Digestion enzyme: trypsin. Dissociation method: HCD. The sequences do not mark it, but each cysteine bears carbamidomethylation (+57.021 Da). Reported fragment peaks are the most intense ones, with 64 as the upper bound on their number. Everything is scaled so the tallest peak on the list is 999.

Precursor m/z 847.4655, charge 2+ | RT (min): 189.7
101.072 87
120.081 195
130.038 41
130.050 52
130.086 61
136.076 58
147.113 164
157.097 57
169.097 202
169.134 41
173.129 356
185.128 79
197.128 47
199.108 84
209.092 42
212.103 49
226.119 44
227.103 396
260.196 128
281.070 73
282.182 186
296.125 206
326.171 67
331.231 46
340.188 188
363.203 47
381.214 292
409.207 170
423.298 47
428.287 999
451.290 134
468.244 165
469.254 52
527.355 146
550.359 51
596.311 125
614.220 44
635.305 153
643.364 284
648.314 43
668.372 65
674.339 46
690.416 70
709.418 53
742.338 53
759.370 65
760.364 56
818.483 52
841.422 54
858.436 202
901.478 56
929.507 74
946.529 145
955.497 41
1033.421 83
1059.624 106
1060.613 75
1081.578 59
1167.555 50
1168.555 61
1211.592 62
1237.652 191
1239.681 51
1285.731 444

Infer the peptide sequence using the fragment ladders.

The neutral mass calculated from the precursor m/z 847.4655 and charge 2+ is 1692.916 Da.

In the y series, reading runs from the C-terminus and begins at water plus a proton (19.018):
y1 147.113: +128.095 = K
y2 260.196: +113.083 = L/I
y3 331.231: +71.035 = A
y4 428.287: +97.056 = P
y5 527.355: +99.068 = V
y6 690.416: +163.061 = Y
y7 818.483: +128.067 = Q
y8 946.529: +128.046 = Q
y9 1059.624: +113.095 = L/I
y11 1285.731: +226.107 = a mass that would fit E + P
Beyond the last y ion, up to the whole peptide (MH+): 408.19 = an unread stretch

We read the b series from the N-terminus, starting from a proton (1.007):
b2 209.092: +208.085 = a mass that would fit A + H
b3 296.125: +87.033 = S
b4 409.207: +113.082 = L/I
b6 635.305: +226.098 = a mass that would fit E + P
b ion 1167.555: +532.250 = an unread stretch

Together the steps give [208.085]SL[226.098]LQQYVPALK, with each open stretch written as its mass. I and L are not distinguished.

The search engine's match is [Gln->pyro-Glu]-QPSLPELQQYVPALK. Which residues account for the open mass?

208.085: [Gln->pyro-Glu]-QP, 208.085 by calculation
226.098: PE, 226.095 by calculation
The peptide's calculated mass is 1692.909 Da.

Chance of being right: 0.99
Fragment assignments: 428.29 = y4, 1285.73 = y11, 227.10 = int PE, 381.21 = a4, 643.36 = y11 2+, 296.13 = b3, 169.10 = int PA, 858.44 = b8-H2O, 340.19 = int LPE, 282.18 = int PAL, 409.21 = b4, 468.24 = int PELQ, 147.11 = y1, 635.31 = b6, 527.36 = y5, 946.53 = y8, 260.20 = y2, 1059.62 = y9, 101.07 = Q immonium, 199.11 = int PE-CO, 185.13 = int AL, 929.51 = y8-NH3, 690.42 = y6, 759.37 = int PELQQY, 130.09 = y1-NH3, 1168.56 = b10 13C, 136.08 = Y immonium, 818.48 = y7, 1167.56 = b10, 197.13 = int VP, 331.23 = y3, 209.09 = b2, 169.13 = int VP-CO